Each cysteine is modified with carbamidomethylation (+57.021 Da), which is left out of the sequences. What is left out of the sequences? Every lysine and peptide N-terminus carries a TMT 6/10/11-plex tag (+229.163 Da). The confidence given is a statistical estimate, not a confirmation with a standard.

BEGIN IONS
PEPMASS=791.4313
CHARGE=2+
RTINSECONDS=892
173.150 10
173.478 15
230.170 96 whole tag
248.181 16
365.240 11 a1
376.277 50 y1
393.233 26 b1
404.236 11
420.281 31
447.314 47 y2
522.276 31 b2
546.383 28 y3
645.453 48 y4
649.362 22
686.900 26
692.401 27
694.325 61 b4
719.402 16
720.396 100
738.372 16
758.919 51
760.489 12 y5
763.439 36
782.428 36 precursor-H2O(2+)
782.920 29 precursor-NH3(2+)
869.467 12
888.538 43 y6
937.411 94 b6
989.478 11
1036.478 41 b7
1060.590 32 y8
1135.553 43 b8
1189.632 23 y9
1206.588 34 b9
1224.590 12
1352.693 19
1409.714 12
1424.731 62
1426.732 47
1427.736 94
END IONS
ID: YEGDQDVVAK
Confidence in the match: 0.99
Modified residues: only the fixed ones | Precursor mass error: +1.8 ppm | Explained intensity: 55% | Protein's organism: Chlamydomonas reinhardtii | Observed mass: 1580.848 Da

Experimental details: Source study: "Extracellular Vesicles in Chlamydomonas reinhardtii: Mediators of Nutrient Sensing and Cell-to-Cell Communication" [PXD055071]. The sample analysed here came from Chlamydomonas reinhardtii. Digestion was done with trypsin. The instrument was Orbitrap Fusion, and the fragmentation method was HCD.